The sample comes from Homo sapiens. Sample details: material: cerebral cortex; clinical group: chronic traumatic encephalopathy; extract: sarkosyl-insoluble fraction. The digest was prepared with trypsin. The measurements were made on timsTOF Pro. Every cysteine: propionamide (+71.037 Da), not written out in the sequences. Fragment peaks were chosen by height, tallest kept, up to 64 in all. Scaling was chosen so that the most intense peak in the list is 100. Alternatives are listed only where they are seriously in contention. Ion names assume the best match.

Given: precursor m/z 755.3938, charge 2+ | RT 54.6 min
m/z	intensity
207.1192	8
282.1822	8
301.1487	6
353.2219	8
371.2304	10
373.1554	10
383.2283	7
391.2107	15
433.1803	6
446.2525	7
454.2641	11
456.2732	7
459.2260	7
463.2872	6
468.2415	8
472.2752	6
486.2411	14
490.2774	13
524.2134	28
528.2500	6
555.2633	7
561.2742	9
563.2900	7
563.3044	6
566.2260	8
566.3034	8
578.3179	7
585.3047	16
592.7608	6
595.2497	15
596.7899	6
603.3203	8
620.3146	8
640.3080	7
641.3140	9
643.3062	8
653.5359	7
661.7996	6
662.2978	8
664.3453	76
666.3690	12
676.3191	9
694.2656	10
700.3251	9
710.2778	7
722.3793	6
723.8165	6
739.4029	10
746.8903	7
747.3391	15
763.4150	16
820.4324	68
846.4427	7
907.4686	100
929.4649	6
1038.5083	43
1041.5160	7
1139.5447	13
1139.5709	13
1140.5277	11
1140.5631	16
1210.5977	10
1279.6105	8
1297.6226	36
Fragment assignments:
282.1822  b3-H2O
353.2219  b4-H2O
371.2304  b4
454.2641  b5-H2O
472.2752  b5
561.2742  y10-H2O^2
563.2900  y4
585.3047  b6-H2O
596.7899  y11-H2O^2
603.3203  b6
640.3080  y12-H2O^2
664.3453  y5
746.8903  precursor-NH3^2
763.4150  y6
820.4324  y7
846.4427  b9
907.4686  y8
929.4649  b10-H2O
1038.5083  y9
1139.5447  y10
1210.5977  y11
1279.6105  y12-H2O
1297.6226  y12
Proposed peptide: LVSATMSGVTTCLR (very high)
Formula: C62H112N18O21S2 | Monoisotopic mass: 1508.7691 Da | Bonds covered: 9 of 13 | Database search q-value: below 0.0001 | Precursor neutral mass: 1508.773 Da | Stretches of unproven order: L1-V2, T11-R14